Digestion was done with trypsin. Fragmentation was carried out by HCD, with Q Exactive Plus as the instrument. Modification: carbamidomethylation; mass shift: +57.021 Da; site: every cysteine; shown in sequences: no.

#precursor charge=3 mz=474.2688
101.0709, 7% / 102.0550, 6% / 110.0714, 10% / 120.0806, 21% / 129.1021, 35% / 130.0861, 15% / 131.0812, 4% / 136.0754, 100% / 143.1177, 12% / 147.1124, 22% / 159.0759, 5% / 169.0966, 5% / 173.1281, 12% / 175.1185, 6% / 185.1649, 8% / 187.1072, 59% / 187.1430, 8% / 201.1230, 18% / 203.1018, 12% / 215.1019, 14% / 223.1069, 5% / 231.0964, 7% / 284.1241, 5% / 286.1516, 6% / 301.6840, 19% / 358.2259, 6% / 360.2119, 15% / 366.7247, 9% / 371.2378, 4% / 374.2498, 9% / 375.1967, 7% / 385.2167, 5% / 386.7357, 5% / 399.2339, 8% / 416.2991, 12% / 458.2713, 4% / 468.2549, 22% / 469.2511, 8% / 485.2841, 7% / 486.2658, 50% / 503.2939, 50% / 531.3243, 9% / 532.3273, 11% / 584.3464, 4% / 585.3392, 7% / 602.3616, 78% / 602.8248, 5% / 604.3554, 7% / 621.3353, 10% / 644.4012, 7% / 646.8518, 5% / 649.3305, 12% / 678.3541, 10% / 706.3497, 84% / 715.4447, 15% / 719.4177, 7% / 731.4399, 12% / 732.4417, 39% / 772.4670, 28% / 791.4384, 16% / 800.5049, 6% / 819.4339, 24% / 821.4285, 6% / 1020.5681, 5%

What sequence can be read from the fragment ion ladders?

The precursor is at m/z 474.2688, its charge is 3+, and its neutral mass is 1419.785 Da.

Reading the y ions from the C-terminus, with water plus a proton (19.018) as the start:
y1 147.1124: +128.0946 = K
y3 374.2498: +227.1374 = perhaps A + R, or L/I + N, or Q + V (order unknown)
y4 503.2939: +129.0441 = E
y5 602.3616: +99.0677 = V
y6 715.4447: +113.0831 = L/I
y7 772.4670: +57.0223 = G
Spacing between the final y ion and MH+: 648.32 = a gap of unknown composition

Reading from the N-terminal end, the b series starts at a proton (1.007):
b2 286.1516: +285.1443 = perhaps E + R, or V + W (order unknown)
b3 399.2339: +113.0823 = L/I
b4 486.2658: +87.0319 = S
b5 649.3305: +163.0647 = Y
b6 706.3497: +57.0192 = G
b7 819.4339: +113.0842 = L/I

These steps get as far as {285.1443}LSYGLVE{227.1374}K, leaving the gaps open. Leu and Ile weigh the same, so both are written L.

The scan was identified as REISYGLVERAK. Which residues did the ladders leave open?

The gap of 285.1443 is RE, calculated 285.144.
The gap of 227.1374 is RA, calculated 227.138.
Its calculated mass is 1419.783 Da, and the precursor gives 1419.785.

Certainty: 99%
Peaks accounted for:
Imm-Y 136.0754
b6 706.3497
y5 602.3616
b4 486.2658
y4 503.2939
y1-H2O 129.1021
y7 772.4670
b7 819.4339
y1 147.1124
b4-H2O 468.2549
y5^2 301.6840
y2-NH3 201.1230
a7 791.4384
y6 715.4447
y1-NH3 130.0861
b5 649.3305
a6 678.3541
a5 621.3353
y3 374.2498
b3 399.2339
y4-H2O 485.2841
y5-NH3 585.3392
y6^2 358.2259
b2 286.1516
Imm-E 102.0550
int(VER) 385.2167
y7^2 386.7357
y5-H2O 584.3464
a4 458.2713
a3 371.2378